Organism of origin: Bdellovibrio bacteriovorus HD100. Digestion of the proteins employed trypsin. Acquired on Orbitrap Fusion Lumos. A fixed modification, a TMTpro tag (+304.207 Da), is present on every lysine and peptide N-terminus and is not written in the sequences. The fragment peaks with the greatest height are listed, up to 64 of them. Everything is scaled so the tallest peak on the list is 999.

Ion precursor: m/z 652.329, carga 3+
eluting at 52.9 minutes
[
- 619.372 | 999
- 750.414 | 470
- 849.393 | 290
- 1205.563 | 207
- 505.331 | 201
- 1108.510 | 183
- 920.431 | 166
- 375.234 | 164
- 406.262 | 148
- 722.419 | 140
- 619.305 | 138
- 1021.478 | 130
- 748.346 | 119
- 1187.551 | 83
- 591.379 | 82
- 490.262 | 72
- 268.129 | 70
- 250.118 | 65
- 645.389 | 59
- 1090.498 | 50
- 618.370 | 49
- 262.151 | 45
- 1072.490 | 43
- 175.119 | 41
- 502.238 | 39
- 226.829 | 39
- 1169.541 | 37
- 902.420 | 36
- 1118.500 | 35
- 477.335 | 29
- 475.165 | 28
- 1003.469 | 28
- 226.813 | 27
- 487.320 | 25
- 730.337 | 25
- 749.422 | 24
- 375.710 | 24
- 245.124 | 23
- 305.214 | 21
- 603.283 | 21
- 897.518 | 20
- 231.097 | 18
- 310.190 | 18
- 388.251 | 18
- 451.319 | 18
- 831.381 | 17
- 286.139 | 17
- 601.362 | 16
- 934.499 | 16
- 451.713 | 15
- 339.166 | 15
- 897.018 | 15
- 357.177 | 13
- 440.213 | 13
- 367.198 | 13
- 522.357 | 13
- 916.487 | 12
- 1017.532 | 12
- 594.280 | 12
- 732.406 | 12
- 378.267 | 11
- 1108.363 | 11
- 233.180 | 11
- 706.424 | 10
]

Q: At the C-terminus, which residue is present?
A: Arginine (R)

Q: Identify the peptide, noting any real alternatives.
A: TVNMPSTATEEDISR
Conf.: 0.99

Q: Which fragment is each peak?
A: 175.12: y1+, 231.10: internal TE, 245.12: y2-NH3+, 262.15: y2+, 268.13: internal PST-H2O, 286.14: internal PST, 305.21: intact tag, 357.18: internal PSTA, 375.23: y3+, 378.27: a1+, 406.26: b1+, 451.71: y8-H2O++, 475.17: internal TEED, 477.34: a2+, 487.32: b2-H2O+, 490.26: y4+, 502.24: y9-H2O++, 505.33: b2+, 591.38: a3+, 594.28: y11-H2O++, 601.36: b3-H2O+, 603.28: y11++, 619.31: y5+, 619.37: b3+, 722.42: a4+, 730.34: y6-H2O+, 732.41: b4-H2O+, 748.35: y6+, 750.41: b4+, 831.38: y7-H2O+, 849.39: y7+, 902.42: y8-H2O+, 916.49: b6-H2O+, 920.43: y8+, 934.50: b6+, 1003.47: y9-H2O+, 1017.53: b7-H2O+, 1021.48: y9+, 1090.50: y10-H2O+, 1108.51: y10+, 1187.55: y11-H2O+, 1205.56: y11+

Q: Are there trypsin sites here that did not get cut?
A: Zero.